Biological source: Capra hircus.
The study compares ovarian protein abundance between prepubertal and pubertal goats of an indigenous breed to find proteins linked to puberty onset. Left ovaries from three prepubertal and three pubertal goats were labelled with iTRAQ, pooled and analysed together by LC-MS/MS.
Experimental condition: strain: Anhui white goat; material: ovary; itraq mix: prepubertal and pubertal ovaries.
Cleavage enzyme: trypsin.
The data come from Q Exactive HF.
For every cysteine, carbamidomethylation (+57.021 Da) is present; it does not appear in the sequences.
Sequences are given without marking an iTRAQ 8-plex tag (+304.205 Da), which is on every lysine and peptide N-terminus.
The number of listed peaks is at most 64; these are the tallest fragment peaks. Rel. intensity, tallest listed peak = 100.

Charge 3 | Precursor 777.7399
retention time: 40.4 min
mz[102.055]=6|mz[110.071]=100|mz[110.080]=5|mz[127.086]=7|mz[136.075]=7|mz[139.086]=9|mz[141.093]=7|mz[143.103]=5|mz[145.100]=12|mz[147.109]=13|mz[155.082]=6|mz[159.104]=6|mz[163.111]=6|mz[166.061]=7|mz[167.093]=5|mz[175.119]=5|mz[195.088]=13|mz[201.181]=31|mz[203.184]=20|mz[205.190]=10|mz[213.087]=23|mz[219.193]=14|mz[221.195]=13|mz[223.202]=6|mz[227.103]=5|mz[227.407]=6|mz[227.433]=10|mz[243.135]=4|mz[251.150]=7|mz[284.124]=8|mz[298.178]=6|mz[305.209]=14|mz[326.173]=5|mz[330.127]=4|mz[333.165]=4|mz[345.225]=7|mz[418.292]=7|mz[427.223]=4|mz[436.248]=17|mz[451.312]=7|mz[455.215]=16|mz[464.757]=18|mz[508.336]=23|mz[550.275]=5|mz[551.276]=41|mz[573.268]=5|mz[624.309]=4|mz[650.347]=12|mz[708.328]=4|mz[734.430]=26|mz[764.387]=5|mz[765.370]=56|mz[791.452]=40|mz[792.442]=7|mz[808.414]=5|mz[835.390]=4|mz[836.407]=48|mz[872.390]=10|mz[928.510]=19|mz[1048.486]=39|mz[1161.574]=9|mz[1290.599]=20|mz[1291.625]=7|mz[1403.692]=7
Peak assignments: 451.312 = y1 +K, 508.336 = y2 +G, 734.430 = y4 +PE, 791.452 = y5 +G, 928.510 = y6 +H, 464.757 = y6++, 436.248 = b1 +M, 551.276 = b2 +D, 650.347 = b3 +V, 765.370 = b4 +D, 836.407 = b5 +A, 1048.486 = b7 +PD, 1161.574 = b8 +I, 1290.599 = b9 +E, 1403.692 = b10 +I, 808.414 = a5, 127.086 = int GP-CO, 155.082 = int GP, 167.093 = int HG-CO, 195.088 = int HG, 213.087 = int PD, 227.103 = int PE, 251.150 = int IH, 284.124 = int DAP, 330.127 = int DVD, 102.055 = E immonium, 110.071 = H immonium, 305.209 = whole tag
Candidates, best first:
- MDVDAPDIEIHGPEGK (confidence 0.99)
Modified residues: only the fixed ones
Formula: C87[13C]14H163N25[15N]2O33S
Backbone bonds with an ion: 13 of 15
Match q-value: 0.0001
Source protein: AHNAK nucleoprotein (AHNAK, A0A452EQ10)
Location: 2810-2825
Species: Capra hircus